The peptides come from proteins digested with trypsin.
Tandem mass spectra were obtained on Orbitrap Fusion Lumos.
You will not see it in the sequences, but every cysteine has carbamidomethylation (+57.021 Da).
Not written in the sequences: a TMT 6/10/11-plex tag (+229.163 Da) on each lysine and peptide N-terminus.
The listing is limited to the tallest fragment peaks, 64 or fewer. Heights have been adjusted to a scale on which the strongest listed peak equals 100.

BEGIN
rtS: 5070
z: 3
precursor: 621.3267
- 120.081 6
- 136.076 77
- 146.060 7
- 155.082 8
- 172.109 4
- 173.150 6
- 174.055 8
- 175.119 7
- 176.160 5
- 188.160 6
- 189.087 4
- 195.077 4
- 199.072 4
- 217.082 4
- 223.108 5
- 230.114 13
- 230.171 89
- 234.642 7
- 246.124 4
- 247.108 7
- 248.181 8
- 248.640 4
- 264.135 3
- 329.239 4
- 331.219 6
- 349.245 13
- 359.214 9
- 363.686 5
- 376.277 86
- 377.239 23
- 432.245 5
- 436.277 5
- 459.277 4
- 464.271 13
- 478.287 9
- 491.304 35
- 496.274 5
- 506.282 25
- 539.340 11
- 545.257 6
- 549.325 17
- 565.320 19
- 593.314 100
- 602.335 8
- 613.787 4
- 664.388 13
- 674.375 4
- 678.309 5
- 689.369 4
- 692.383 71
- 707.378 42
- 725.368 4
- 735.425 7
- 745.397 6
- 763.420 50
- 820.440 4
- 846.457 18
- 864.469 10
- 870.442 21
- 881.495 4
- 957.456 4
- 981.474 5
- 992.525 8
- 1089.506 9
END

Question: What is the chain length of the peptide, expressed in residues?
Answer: It contains 12 residues.

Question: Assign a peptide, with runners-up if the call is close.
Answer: FSEVATQYSEDK [99%]

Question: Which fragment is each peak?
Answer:
120.081	imm. F
136.076	imm. Y
189.087	int(SE-CO)
199.072	int(SE-H2O)
217.082	int(SE)
230.114	int(TQ)
230.171	tag ion
349.245	a1
376.277	y1
377.239	b1
436.277	a2
464.271	b2
491.304	y2
565.320	a3
593.314	b3
602.335	y3-H2O
664.388	a4
674.375	b4-H2O
689.369	y4-H2O
692.383	b4
707.378	y4
735.425	a5
763.420	b5
846.457	b6-H2O
864.469	b6
870.442	y5
981.474	y6-NH3
992.525	b7

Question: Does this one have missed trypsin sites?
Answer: There are none.

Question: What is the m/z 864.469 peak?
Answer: The ion at m/z 864.469 is b6, corresponding to the first 6 residues (FSEVAT), charge 1+.

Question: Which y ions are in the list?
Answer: y1, y2, y4 and y5.